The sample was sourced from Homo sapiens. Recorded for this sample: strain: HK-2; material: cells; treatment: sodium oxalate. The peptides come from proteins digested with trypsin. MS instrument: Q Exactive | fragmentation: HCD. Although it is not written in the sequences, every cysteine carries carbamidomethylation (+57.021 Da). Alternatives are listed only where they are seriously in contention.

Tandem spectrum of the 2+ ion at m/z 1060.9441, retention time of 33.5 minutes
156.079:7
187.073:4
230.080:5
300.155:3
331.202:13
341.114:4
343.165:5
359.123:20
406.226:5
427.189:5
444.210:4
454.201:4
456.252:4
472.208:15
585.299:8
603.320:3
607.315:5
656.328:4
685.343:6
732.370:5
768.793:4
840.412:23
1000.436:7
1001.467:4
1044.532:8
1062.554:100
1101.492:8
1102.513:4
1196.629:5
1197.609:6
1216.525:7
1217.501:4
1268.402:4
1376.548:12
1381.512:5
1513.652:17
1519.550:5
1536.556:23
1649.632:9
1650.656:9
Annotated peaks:
156.079	y1+
406.226	y3+
656.328	y5+
840.412	y7+
1000.436	y8+
1101.492	y9+
1216.525	y10+
1376.548	y11+
1536.556	y12+
768.793	y12++
1649.632	y13+
230.080	b3+
359.123	b4+
472.208	b5+
585.299	b6+
341.114	b4-H2O+
454.201	b5-H2O+
187.073	internal GE
685.343	internal PSSYHI
Proposed sequence: DGGELLCCDTCPSSYHIH [confident, 99%]
Modifications: only the fixed ones
Calculated mass: 2119.8398 Da
Explained intensity: 44%
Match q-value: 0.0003
Protein: Chromodomain-helicase-DNA-binding protein 4 (CHD4, Q14839)
Neutral mass: 2119.874 Da